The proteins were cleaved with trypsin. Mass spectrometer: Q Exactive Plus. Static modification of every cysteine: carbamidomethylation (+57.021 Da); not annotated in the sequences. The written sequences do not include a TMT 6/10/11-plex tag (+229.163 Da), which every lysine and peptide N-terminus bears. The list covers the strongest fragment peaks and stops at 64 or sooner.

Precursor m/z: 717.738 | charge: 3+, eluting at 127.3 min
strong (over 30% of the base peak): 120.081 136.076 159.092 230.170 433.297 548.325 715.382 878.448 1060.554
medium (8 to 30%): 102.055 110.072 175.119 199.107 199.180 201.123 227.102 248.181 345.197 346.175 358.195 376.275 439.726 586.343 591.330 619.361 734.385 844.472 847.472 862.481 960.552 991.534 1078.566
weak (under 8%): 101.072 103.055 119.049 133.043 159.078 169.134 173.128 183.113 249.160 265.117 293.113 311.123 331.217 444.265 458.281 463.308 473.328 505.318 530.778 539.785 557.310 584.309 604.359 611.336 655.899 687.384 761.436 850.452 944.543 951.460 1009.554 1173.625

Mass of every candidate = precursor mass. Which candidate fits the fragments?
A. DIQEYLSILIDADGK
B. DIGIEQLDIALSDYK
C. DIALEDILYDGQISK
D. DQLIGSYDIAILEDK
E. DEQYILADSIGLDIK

(A)
Tally of matched b and y ions: 14 for A, 4 for B, 5 for C, 3 for D and 4 for E.

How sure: 99%
Assigned peaks:
136.08: immonium Y
433.30: y(2)
230.17: cleaved tag
715.38: b(4)
1060.55: b(7)-H2O
878.45: b(5)
548.33: y(3)
376.28: y(1)
734.39: y(5)
619.36: y(4)
586.34: b(3)
847.47: y(6)
1078.57: b(7)
201.12: LS internal
991.53: b(6)
345.20: b(1)
102.06: immonium E
960.55: y(7)
458.28: b(2)
183.11: LS-H2O internal
293.11: EY internal
101.07: immonium Q
687.38: a(4)
173.13: LS-CO internal
265.12: EY-CO internal
850.45: a(5)
1173.63: b(8)-H2O